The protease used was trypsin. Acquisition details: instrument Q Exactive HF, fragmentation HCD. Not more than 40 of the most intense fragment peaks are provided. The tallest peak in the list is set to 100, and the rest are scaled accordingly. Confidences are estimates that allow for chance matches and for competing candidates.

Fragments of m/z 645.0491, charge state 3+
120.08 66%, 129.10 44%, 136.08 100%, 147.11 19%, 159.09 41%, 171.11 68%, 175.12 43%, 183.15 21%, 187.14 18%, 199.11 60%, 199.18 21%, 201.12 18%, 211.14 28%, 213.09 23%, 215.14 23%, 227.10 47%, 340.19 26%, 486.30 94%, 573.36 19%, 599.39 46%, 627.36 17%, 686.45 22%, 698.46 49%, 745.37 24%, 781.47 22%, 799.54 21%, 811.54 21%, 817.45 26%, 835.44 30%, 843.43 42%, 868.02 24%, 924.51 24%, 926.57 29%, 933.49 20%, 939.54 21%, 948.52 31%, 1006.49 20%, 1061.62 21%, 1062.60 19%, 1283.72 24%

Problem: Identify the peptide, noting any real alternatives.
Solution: PTPLLKDELDIVIPTIR 99%

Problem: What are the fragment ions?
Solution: y1+ +R = 175.12, y4+ +PTI = 486.30, y5+ +I = 599.39, y6+ +V = 698.46, y7+ +I = 811.54, y8+ +D = 926.57, y11+ +DEL = 1283.72, y15++ = 868.02, b2+ +PT = 199.11, a2+ = 171.11

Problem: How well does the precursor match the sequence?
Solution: The calculated m/z is 645.0505, so the error is -2.1 ppm.